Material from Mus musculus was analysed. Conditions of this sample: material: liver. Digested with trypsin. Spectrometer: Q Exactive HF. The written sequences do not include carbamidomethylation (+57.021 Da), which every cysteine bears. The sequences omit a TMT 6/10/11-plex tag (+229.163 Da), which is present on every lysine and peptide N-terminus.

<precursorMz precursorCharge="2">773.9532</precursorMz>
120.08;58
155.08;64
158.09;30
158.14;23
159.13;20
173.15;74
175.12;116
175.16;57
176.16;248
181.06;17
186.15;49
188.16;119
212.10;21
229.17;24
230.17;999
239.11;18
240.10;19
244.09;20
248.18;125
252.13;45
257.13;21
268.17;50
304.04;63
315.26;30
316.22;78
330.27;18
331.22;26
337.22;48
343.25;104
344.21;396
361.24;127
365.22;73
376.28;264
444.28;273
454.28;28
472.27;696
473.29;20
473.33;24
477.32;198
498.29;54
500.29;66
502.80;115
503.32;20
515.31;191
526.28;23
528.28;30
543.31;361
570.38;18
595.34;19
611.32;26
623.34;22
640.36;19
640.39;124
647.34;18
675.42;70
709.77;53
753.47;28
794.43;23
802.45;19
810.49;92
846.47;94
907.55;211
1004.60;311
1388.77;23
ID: NQAPPGLYTK
Reliability: 99%
Close rivals: -
Modified residues: only the fixed ones | Formula: C65[13C]8H117N15[15N]2O19 | Matched intensity: 70% | Cleavages seen: 9 of 9 | From protein: Argininosuccinate synthase (Ass1, P16460) | Protein's organism: Mus musculus | Measured neutral mass: 1545.892 Da | Order not fixed by the main ion series: none
Annotation:
  376.28 y1
  477.32 y2
  640.39 y3
  753.47 y4
  810.49 y5
  907.55 y6
  454.28 y6++
  1004.60 y7
  502.80 y7++
  344.21 b1
  472.27 b2
  543.31 b3
  640.36 b4
  794.43 b6
  526.28 b3-NH3
  623.34 b4-NH3
  316.22 a1
  444.28 a2
  515.31 a3
  155.08 int PG
  252.13 int PPG
  268.17 int PGL
  365.22 int PPGL
  528.28 int PPGLY
  230.17 whole tag